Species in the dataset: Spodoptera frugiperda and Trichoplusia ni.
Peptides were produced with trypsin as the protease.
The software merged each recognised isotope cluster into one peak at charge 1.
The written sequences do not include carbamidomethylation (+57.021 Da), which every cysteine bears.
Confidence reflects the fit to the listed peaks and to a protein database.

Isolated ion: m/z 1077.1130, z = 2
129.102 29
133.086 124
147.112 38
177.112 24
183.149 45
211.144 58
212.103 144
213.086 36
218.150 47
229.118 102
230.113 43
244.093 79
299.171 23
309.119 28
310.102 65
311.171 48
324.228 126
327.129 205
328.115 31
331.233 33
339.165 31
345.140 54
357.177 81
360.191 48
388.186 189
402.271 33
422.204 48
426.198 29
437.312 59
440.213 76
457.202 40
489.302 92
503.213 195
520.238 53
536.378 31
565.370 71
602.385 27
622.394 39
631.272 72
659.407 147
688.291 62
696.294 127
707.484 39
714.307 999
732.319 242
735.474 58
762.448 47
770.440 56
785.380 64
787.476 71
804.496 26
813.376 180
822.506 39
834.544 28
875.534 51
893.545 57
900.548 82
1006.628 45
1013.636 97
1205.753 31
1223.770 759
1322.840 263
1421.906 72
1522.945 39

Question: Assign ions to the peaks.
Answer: 147.112 -> y1 | 218.150 -> y2 | 331.233 -> y3 | 402.271 -> y4 | 489.302 -> y5 | 602.385 -> y6 | 659.407 -> y7 | 900.548 -> y9 | 1013.636 -> y10 | 1223.770 -> y12 | 1322.840 -> y13 | 1421.906 -> y14 | 1522.945 -> y15 | 388.186 -> b3 | 503.213 -> b4 | 631.272 -> b5 | 732.319 -> b6 | 129.102 -> y1-H2O | 770.440 -> y8-NH3 | 1205.753 -> y12-H2O | 714.307 -> b6-H2O | 813.376 -> b7-H2O | 360.191 -> a3 | 183.149 -> internal PI-CO | 211.144 -> internal PI | 212.103 -> internal QT-H2O | 229.118 -> internal LD | 230.113 -> internal QT | 244.093 -> internal DQ | 299.171 -> internal LQG | 324.228 -> internal PIL | 327.129 -> internal DQT-H2O | 345.140 -> internal DQT | 357.177 -> internal LDQ | 437.312 -> internal PILL | 520.238 -> internal YLDQ | 565.370 -> internal PILLQ | 622.394 -> internal PILLQG

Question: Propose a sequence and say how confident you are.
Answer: [-17.0265]-QYLDQTVVPILLQGLSALAK
Confidence: 99%
Alternatives: none

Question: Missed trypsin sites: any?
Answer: Missed cleavages: none.

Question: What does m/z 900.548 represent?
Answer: The peak at m/z 900.548 is assigned to y9, which represents the last 9 residues (LQGLSALAK), charge 1+.

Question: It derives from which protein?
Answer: Protein dpy-30 homolog (LOC118265515, A0A2H1WG58, Spodoptera frugiperda), residues 58 to 77 (not unique: other genes encoding it, 1).

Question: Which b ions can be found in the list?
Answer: b3, b4, b5 and b6.